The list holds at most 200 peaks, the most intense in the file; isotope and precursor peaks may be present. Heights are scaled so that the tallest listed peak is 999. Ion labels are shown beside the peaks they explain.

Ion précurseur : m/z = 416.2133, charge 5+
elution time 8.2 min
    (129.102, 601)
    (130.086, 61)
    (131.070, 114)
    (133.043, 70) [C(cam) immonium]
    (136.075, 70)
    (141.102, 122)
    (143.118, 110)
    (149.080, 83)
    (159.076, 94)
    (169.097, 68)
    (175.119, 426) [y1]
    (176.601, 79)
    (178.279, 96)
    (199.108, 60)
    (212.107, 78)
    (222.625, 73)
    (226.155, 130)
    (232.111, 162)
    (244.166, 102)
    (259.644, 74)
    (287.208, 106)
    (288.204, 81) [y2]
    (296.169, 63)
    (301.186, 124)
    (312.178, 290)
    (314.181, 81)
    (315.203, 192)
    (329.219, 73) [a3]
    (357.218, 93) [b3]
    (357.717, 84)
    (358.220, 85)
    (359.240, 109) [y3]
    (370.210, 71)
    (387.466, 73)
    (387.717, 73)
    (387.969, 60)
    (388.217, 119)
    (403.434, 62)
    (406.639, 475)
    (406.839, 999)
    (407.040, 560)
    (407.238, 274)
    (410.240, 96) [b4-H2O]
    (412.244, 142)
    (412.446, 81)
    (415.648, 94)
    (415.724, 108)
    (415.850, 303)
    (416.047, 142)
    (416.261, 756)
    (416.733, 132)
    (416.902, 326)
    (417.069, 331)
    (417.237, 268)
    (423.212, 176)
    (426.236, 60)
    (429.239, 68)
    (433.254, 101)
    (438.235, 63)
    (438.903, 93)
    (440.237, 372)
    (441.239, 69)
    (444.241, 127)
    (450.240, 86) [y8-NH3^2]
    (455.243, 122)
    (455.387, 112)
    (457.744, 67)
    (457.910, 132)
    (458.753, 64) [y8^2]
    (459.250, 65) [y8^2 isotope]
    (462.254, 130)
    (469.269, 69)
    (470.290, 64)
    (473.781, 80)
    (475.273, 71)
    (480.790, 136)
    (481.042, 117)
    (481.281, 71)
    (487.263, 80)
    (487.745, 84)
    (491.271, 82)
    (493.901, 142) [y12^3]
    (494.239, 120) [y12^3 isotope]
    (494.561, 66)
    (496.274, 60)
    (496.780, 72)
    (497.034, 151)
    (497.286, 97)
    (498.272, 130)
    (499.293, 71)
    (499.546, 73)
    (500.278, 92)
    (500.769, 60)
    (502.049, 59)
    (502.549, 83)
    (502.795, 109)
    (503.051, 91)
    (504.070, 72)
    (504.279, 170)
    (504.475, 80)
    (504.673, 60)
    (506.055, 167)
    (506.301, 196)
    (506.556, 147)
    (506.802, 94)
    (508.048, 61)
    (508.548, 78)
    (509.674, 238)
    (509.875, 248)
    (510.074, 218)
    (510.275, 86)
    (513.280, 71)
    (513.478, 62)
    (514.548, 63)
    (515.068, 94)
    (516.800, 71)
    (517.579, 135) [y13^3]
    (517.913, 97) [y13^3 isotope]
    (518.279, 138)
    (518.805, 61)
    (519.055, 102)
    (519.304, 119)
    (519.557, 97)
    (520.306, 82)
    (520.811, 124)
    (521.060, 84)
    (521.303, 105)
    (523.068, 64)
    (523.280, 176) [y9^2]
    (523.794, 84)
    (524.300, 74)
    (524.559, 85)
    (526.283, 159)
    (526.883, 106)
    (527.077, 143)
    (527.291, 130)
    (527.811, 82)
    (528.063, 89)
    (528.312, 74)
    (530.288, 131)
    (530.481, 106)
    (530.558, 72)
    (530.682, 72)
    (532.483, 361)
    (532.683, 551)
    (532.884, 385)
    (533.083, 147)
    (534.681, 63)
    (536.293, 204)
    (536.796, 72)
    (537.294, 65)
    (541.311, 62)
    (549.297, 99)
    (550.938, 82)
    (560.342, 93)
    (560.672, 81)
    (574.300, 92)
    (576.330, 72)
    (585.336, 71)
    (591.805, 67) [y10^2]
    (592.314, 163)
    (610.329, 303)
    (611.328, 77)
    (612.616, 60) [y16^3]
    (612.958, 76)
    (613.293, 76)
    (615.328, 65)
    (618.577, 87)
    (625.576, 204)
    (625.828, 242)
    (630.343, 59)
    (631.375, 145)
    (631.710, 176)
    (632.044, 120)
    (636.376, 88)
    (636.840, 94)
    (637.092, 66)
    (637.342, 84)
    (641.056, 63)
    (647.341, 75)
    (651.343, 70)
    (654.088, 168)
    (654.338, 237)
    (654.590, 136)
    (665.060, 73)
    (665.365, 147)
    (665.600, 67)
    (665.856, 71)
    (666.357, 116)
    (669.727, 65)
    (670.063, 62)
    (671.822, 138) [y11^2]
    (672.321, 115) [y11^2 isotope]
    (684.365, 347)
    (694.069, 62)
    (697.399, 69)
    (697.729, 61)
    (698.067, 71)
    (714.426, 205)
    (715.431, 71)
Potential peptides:
1) LKDAVAHC(+57.02)HEADRNTALR (0.90)
Modified residues: carbamidomethylation on C8
Elemental formula: C85H141N31O28S
Matched intensity: 8%
Cleavages seen: 11 of 17
Protein: E3 SUMO-protein ligase RanBP2 (Ranbp2, Q9ERU9)
Residues: 181-198
Species: Mus musculus
Observed mass: 2076.030 Da

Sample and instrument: The specimen is from Mus musculus. Experimental condition: material: chromatoid body from testis; genotype: Smg6 germ-cell conditional knockout (Ngn3-Cre); extract: DDX4 immunoprecipitation (chromatoid body isolation). Digested with trypsin. Instrument used: LTQ Orbitrap Elite. Fragmentation used: HCD.